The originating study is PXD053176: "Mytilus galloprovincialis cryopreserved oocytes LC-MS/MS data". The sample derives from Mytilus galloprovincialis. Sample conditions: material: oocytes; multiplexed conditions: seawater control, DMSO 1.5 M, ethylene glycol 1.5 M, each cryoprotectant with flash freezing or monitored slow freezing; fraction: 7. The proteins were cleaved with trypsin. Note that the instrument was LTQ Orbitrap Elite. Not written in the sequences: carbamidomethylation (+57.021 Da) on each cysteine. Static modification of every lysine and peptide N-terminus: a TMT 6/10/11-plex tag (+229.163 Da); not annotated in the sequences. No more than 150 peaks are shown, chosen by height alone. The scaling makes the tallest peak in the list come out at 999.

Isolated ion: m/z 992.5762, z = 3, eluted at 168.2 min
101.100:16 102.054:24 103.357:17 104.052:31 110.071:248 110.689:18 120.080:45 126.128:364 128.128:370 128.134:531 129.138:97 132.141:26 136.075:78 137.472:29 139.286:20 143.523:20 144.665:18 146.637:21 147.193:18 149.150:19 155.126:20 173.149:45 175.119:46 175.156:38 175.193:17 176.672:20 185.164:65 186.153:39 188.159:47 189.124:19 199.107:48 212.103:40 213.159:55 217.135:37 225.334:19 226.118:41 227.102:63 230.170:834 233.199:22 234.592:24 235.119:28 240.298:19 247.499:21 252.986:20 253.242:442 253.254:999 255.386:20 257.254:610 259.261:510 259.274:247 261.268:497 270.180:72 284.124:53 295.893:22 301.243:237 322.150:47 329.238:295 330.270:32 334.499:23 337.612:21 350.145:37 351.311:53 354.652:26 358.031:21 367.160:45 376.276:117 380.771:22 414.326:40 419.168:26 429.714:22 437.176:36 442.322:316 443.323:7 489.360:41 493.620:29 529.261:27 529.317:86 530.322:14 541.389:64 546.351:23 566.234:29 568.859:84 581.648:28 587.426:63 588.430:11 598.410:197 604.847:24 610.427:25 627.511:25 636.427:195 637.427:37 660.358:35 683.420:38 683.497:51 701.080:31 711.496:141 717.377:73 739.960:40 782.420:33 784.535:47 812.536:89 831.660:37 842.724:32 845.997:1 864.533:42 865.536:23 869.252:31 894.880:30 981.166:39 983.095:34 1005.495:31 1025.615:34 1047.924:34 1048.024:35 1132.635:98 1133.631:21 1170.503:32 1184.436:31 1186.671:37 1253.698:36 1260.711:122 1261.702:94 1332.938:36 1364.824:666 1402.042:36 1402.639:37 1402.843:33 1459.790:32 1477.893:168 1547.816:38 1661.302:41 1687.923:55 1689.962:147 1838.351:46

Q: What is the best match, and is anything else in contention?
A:
- VLVGLYEEPEKPNNALDFLK (prob. 99%)

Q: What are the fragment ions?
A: 376.28: y1, 489.36: y2, 636.43: y3, 864.53: y5, 1260.71: y9, 329.24: b1, 442.32: b2, 541.39: b3, 598.41: b4, 711.50: b5, 1132.64: b8, 301.24: a1, 414.33: a2, 683.50: a5, 102.05: immonium E, 120.08: immonium F, 136.08: immonium Y, 230.17: whole tag, 126.13: tag reporter, 128.13: tag reporter, 128.13: tag reporter, 129.14: tag reporter, 443.32: b2 iso1, 637.43: y3 iso1, 865.54: y5 iso1, 1133.63: b8 iso1

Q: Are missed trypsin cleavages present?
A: Missed sites: 0.

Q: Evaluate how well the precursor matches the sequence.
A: Theoretical m/z = 992.5735, thus error = +2.7 ppm.